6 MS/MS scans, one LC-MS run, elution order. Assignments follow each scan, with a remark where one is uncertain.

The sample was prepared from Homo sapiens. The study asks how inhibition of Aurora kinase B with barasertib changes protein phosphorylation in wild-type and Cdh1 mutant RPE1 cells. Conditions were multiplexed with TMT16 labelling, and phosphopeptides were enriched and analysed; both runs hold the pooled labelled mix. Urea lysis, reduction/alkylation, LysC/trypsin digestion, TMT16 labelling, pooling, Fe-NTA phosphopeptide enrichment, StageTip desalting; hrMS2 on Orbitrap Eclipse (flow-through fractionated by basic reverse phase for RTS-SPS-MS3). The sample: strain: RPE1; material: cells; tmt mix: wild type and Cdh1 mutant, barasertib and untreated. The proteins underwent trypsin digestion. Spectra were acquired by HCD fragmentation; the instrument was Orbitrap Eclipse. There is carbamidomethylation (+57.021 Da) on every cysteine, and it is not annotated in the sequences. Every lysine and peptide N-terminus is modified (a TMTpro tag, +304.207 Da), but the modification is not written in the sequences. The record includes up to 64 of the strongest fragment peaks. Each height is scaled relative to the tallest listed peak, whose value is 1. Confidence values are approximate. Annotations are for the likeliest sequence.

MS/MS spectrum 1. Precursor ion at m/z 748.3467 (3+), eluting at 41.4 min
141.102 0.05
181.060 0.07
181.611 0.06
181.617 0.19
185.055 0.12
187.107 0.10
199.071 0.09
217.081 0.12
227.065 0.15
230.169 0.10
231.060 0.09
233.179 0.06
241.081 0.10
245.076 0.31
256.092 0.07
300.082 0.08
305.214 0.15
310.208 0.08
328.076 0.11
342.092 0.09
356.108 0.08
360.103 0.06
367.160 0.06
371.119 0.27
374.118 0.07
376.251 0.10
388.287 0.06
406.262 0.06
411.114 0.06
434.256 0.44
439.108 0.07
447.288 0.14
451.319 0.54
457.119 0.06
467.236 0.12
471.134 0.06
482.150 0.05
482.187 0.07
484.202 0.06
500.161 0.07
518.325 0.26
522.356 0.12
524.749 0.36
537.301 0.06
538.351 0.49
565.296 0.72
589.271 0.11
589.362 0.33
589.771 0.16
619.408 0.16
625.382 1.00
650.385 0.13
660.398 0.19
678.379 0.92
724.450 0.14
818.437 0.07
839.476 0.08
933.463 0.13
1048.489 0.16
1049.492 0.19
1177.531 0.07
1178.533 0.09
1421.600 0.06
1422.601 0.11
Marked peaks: {"y(3)": 625.382, "b(3)": 678.379, "b(2)": 565.296, "y(1)": 451.319, "y(2)": 538.351, "b(1)": 434.256, "int DE": 245.076, "b(7)-H3PO4 13C": 1049.492, "b(7)-H3PO4": 1048.489, "int DE-H2O": 227.065, "cleaved tag": 305.214, "y(4)": 724.450, "a(3)": 650.385, "b(6)-H3PO4": 933.463, "int DE-CO": 217.081, "int VS": 187.107, "int DD": 231.060, "int DDE-H2O": 342.092, "b(8)-H3PO4 13C": 1178.533, "int DEE-H2O": 356.108, "y(5)": 839.476, "b(5)-H3PO4": 818.437, "b(8)-H3PO4": 1177.531, "int DEE": 374.118, "a(2)": 537.301, "int DDE": 360.103, "a(1)": 406.262, "b(10)-H3PO4": 1421.600}
Peptide matches: {"EMLAS[Phospho]DDEEDVSSK": "99%"}
Chemical formula: C77[13C]14H150N17[15N]4O39PS
Intensity explained: 61%
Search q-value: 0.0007
Protein's organism: Homo sapiens
Observed mass: 2242.018 Da

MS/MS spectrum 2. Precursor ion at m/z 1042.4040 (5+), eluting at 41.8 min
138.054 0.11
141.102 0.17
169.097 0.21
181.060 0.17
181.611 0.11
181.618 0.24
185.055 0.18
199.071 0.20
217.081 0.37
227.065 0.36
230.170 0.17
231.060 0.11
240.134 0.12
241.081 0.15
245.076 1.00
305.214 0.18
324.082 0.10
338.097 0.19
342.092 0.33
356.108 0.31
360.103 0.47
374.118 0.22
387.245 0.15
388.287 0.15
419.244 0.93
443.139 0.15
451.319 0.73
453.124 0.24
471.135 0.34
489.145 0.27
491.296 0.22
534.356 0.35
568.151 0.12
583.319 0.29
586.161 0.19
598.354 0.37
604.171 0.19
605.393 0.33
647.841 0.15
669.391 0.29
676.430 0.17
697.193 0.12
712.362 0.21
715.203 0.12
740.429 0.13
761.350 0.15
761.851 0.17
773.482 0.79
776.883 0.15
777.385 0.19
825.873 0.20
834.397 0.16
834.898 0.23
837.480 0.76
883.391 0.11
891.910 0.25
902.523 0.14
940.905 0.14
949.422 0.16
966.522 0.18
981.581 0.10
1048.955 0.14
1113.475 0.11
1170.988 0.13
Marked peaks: {"y(5)++": 419.244, "y(5)-CH4SO": 773.482, "y(5)": 837.480, "y(1)": 451.319, "int EDD": 360.103, "y(2)": 598.354, "y(2)-CH4SO": 534.356, "y(3)-CH4SO": 605.393, "int EDD-H2O": 342.092, "int DEE-H2O": 356.108, "y(3)": 669.391, "b(5)-H3PO4++": 583.319, "int EEDD": 489.145, "b(10)-H3PO4++": 891.910, "b(9)-H3PO4++ 13C": 834.898, "b(3)++": 491.296, "int DEE": 374.118, "b(7)-H3PO4++": 712.362, "b(8)++": 825.873, "b(8)-H3PO4++ 13C": 777.385, "cleaved tag": 305.214, "y(6)": 966.522, "b(7)++ 13C": 761.851, "y(4)-CH4SO": 676.430, "b(9)-H3PO4++": 834.397, "b(11)-H3PO4++": 949.422, "b(6)-H3PO4++": 647.841, "y(5)-CH4SO++": 387.245, "b(7)++": 761.350, "b(8)-H3PO4++": 776.883, "y(6)-CH4SO": 902.523, "b(10)++": 940.905, "y(4)": 740.429, "int PAA": 240.134, "b(9)++": 883.391, "b(3)": 981.581}
Peptide matches: {"KEDS[Phospho]DEEEDDDS[Phospho]EEDEEDDEDEDEDEDEIEPAAM[Oxidation]K": "90%"}
Chemical formula: C182[13C]21H308N40[15N]6O106P2S
Intensity explained: 63%
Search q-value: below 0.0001
Protein's organism: Homo sapiens
Observed mass: 5206.984 Da

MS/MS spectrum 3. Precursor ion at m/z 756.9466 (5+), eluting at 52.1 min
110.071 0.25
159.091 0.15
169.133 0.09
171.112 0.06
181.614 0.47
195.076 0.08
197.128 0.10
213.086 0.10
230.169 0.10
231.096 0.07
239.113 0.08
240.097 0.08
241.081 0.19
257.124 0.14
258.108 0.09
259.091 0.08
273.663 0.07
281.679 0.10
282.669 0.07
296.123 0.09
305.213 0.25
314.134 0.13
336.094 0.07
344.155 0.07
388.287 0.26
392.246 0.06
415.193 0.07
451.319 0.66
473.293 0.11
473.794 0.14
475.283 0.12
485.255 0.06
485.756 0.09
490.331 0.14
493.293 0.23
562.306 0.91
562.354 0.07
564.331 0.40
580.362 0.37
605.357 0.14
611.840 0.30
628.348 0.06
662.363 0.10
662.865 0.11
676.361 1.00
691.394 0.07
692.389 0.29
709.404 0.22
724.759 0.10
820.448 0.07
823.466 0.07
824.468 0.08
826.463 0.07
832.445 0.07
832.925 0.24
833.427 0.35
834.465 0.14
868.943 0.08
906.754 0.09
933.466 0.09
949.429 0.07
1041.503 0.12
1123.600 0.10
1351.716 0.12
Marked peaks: {"b(9)++": 676.361, "b(7)++": 562.306, "y(1)": 451.319, "y(2)": 580.362, "b(12)++ 13C": 833.427, "b(8)++": 611.840, "cleaved tag": 305.213, "imm. H": 110.071, "b(12)++": 832.925, "y(3)": 709.404, "int EE-H2O": 241.081, "imm. W": 159.091, "int PTD": 314.134, "b(9)": 1351.716, "y(2)-H2O++": 281.679, "b(7)": 1123.600, "int PTD-H2O": 296.123, "int EE": 259.091, "y(3)-H2O": 691.394, "y(2)-H2O": 562.354, "int EE-CO": 231.096}
Peptide matches: {"REFITGDVEPTDAESEWHS[Phospho]ENEEEEK": "60%", "REFITGDVEPTDAES[Phospho]EWHSENEEEEK": "25%"}
Protein's organism: Homo sapiens
Observed mass: 3779.697 Da

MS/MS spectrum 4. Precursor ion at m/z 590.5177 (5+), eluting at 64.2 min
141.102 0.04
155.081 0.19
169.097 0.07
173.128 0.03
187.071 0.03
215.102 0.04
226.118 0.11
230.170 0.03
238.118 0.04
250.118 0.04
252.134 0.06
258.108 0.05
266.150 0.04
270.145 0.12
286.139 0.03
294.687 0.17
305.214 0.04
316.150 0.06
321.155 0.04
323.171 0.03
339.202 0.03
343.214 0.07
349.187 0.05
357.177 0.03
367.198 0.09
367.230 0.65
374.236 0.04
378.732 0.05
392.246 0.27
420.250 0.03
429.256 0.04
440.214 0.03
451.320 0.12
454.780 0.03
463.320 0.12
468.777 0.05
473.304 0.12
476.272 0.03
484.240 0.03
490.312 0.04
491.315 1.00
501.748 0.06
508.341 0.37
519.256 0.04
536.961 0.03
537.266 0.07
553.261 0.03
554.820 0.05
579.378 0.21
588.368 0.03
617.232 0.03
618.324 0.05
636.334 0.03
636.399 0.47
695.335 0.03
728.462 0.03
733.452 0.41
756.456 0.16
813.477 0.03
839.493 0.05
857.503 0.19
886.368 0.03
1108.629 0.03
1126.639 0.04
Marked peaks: {"b(2)": 491.315, "y(5)++": 367.230, "y(4)": 636.399, "y(5)": 733.452, "y(2)": 508.341, "b(1)": 392.246, "y(3)": 579.378, "b(6)": 857.503, "int PG": 155.081, "b(5)": 756.456, "int PAT": 270.145, "a(2)": 463.320, "y(1)": 451.320, "b(2)-H2O": 473.304, "int PGA": 226.118, "int PPAT": 367.198, "int PA": 169.097, "int PAT-H2O": 252.134, "int TVD": 316.150, "int DAA": 258.108, "b(6)-H2O": 839.493, "cleaved tag": 305.214, "int PPA": 266.150, "b(9)": 1126.639, "int VD": 215.102, "int PA-CO": 141.102, "b(3)": 588.368, "int DA": 187.071, "int VDA": 286.139, "int AAVP": 339.202, "int VDAA": 357.177, "int PATVD": 484.240, "b(9)-H2O": 1108.629, "a(5)": 728.462}
Peptide matches: {"SVPPATPATPTS[Phospho]PATVDAAVPGAGK": "45%", "SVPPATPAT[Phospho]PTSPATVDAAVPGAGK": "25%", "SVPPATPATPTSPAT[Phospho]VDAAVPGAGK": "5%", "SVPPATPATPT[Phospho]SPATVDAAVPGAGK": "5%"}
Protein's organism: Homo sapiens
Observed mass: 2947.552 Da

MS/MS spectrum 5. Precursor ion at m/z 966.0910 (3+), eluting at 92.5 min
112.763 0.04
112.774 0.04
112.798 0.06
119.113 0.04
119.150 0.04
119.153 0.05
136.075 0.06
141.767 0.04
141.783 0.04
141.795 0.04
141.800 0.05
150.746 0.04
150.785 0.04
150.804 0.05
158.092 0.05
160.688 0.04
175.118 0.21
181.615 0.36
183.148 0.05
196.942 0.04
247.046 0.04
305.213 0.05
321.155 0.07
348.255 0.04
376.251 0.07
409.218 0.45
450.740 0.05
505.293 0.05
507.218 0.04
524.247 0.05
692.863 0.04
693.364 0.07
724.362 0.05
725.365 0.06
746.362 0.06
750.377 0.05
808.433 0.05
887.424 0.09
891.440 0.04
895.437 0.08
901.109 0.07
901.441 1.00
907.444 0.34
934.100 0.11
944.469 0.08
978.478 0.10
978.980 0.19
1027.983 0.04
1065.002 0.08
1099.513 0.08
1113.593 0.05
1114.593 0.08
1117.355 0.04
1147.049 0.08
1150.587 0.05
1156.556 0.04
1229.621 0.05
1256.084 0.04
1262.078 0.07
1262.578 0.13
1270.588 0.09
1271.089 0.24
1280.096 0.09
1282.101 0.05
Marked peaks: {"y(3)": 409.218, "y(1)": 175.118, "y(7)": 887.424, "b(1)": 376.251, "y(2)-NH3": 321.155, "b(5)-H3PO4": 746.362, "imm. Y": 136.075, "cleaved tag": 305.213, "y(12)++": 750.377, "y(9)": 1113.593, "y(4)": 524.247, "y(6)": 724.362, "y(1)-NH3": 158.092, "b(2)": 505.293, "y(11)++": 692.863, "y(4)-NH3": 507.218, "a(1)": 348.255}
Peptide matches: {"AES[Phospho]GDS[Phospho]LGSEDRDLLYSIDAYR": "60%", "AES[Phospho]GDSLGS[Phospho]EDRDLLYSIDAYR": "35%", "AESGDS[Phospho]LGS[Phospho]EDRDLLYSIDAYR": "5%"}
Protein's organism: Homo sapiens
Observed mass: 2895.251 Da

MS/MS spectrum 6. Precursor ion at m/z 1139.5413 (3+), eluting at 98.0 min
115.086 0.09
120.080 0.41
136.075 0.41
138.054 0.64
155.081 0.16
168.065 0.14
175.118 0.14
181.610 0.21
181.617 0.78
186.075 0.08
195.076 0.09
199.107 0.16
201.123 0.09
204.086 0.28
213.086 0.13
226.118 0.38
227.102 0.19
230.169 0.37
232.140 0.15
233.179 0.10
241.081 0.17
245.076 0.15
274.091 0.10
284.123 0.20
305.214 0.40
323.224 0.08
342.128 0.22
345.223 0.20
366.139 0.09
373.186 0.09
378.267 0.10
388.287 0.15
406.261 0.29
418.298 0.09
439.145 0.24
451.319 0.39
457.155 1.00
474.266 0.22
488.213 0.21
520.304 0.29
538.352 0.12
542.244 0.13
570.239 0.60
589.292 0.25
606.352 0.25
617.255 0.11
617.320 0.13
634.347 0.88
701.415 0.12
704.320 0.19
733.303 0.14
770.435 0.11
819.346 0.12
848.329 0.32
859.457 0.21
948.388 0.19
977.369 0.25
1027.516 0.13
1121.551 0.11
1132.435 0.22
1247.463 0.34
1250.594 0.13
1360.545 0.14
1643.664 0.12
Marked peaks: {"b(3)": 634.347, "imm. F": 120.080, "imm. Y": 136.075, "cleaved tag": 305.214, "y(1)": 451.319, "b(2)": 520.304, "b(1)": 406.261, "a(3)": 606.352, "b(5)": 859.457, "int PQFD": 488.213, "b(3)-NH3": 617.320, "y(6)-H3PO4": 1027.516, "b(8)": 1250.594, "y(2)": 538.352, "y(3)": 701.415, "b(7)": 1121.551, "int PQFDE": 617.255, "y(4)-H3PO4": 770.435, "a(1)": 378.267, "int PQF": 373.186}
Peptide matches: {"TNNPQFDEVFYFEVTRPCS[Phospho]YSK": "98%"}
Chemical formula: C139[13C]14H225N32[15N]4O48PS
Intensity explained: 33%
Protein's organism: Homo sapiens
Observed mass: 3415.602 Da